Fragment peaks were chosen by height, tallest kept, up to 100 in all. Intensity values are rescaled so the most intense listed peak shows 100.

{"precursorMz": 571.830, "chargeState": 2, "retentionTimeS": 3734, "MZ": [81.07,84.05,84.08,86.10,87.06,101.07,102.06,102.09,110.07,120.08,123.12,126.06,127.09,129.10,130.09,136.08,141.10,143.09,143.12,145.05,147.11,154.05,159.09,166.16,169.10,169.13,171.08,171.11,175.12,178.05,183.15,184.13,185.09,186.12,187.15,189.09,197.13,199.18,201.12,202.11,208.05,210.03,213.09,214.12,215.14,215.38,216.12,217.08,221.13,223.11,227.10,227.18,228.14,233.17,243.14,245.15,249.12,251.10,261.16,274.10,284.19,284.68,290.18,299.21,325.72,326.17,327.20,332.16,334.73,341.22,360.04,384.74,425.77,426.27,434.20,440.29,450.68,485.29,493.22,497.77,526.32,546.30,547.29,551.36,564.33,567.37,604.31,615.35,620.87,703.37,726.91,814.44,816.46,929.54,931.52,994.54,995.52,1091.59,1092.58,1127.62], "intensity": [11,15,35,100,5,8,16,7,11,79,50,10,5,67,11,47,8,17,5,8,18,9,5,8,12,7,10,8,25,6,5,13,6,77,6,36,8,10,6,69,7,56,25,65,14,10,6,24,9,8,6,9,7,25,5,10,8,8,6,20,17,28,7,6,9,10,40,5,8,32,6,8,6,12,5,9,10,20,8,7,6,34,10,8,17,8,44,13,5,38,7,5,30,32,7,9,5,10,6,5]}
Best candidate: NVLLVGLSGDR
Confidence: secure, 99%
Monoisotopic mass: 1141.6455 Da | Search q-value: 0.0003 | From protein: ATP synthase gamma chain, chloroplastic (ATP, D8LBF0) | Neutral mass: 1141.645 Da | Residues whose order the peaks leave open: N1-V2, G6-L7, S8-D10
Marked peaks: 86.10 immonium L/I; 186.12 a2; 214.12 b2; 604.31 y6; 327.20 b3; 703.37 y7; 929.54 y9; 816.46 y8; 175.12 y1; 440.29 b4; 299.21 a3; 87.06 a1; 434.20 y4

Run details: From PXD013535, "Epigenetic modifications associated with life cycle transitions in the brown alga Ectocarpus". The sample was taken from Ectocarpus siliculosus. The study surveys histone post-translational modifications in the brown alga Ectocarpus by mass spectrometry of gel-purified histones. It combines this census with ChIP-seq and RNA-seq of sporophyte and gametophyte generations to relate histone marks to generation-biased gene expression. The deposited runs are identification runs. Enzyme used for proteolysis: trypsin. Run on Q Exactive HF-X, fragmented with HCD.